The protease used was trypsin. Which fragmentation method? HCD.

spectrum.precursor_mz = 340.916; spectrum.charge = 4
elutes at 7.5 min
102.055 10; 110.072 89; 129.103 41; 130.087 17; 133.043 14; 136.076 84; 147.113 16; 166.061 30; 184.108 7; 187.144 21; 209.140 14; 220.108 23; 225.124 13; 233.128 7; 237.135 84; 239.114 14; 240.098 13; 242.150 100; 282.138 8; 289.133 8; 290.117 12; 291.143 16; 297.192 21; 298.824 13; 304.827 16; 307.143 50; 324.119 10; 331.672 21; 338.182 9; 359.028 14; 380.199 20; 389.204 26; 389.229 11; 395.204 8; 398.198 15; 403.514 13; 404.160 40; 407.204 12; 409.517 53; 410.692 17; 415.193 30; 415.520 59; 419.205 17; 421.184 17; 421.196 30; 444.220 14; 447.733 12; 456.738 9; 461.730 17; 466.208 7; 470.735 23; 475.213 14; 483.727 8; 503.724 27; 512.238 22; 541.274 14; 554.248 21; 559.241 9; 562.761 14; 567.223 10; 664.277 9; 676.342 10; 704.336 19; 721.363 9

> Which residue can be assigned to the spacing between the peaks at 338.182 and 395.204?
The separation is 57.022, consistent with glycine (G) at residue mass 57.021.

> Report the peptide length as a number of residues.
11 residues in total.

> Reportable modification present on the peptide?
Yes. The peptide carries the following: carbamidomethylation on C10.

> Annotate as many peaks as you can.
[(147.113, "y1 +K"), (307.143, "y2 +C(+57.02)"), (421.184, "y3 +N"), (419.205, "y6(2+) +RPY"), (483.727, "y7(2+) +E"), (512.238, "y8(2+) +G"), (562.761, "y9(2+) +T"), (421.196, "y10(3+) +H"), (237.135, "b2 +VH"), (338.182, "b3 +T"), (395.204, "b4 +G"), (389.204, "b7(2+) +ERP"), (470.735, "b8(2+) +Y"), (129.103, "y1-H2O"), (130.087, "y1-NH3"), (289.133, "y2-H2O"), (290.117, "y2-NH3"), (404.160, "y3-NH3"), (567.223, "y4-NH3"), (664.277, "y5-NH3"), (410.692, "y6-NH3(2+)"), (475.213, "y7-NH3(2+)"), (503.724, "y8-NH3(2+)"), (554.248, "y9-NH3(2+)"), (331.672, "b6-H2O(2+)"), (380.199, "b7-H2O(2+)"), (461.730, "b8-H2O(2+)"), (209.140, "a2"), (239.114, "internal HT"), (444.220, "internal TGER"), (102.055, "immonium E"), (110.072, "immonium H"), (133.043, "immonium C(cam)"), (136.076, "immonium Y")]

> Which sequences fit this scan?
VHTGERPYNC(+57.02)K, firm, 99%

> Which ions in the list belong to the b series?
b2, b3, b4, b7 and b8.